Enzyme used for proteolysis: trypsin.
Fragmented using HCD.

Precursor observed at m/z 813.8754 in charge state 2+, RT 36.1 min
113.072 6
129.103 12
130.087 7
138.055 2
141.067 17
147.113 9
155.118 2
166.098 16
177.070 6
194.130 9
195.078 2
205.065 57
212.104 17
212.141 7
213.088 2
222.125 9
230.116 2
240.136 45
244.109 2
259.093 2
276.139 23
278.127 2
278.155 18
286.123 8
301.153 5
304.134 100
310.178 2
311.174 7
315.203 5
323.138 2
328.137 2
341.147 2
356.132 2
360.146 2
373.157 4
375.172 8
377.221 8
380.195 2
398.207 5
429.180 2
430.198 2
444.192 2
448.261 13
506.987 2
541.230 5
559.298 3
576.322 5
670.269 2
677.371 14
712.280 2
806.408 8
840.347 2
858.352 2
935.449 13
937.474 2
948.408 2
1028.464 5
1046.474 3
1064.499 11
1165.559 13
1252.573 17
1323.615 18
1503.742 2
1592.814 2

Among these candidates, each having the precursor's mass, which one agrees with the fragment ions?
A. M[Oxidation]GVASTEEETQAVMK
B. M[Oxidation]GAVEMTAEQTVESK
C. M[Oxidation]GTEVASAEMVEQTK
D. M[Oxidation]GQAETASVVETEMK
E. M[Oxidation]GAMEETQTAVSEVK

Final answer: A, M[Oxidation]GVASTEEETQAVMK. Totals of matched b and y ions: 15 for A, 4 for B, 3 for C, 3 for D and 2 for E.

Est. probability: 0.99
Peak assignments:
y_1-H2O: 129.103
y_1-NH3: 130.087
b_2-CH4SO: 141.067
y_1: 147.113
a_2: 177.070
b_2: 205.065
internal TQ-H2O: 212.104
internal TQ: 230.116
b_3-CH4SO: 240.136
internal EE: 259.093
a_3: 276.139
y_2: 278.155
b_3-H2O: 286.123
internal TQA: 301.153
b_3: 304.134
b_4-CH4SO: 311.174
b_4: 375.172
y_3: 377.221
b_5-CH4SO: 398.207
internal ETQA: 430.198
b_5-H2O: 444.192
y_4: 448.261
y_5-NH3: 559.298
y_5: 576.322
y_6: 677.371
y_7: 806.408
y_8: 935.449
y_9-H2O: 1046.474
y_9: 1064.499
y_10: 1165.559
y_11: 1252.573
y_12: 1323.615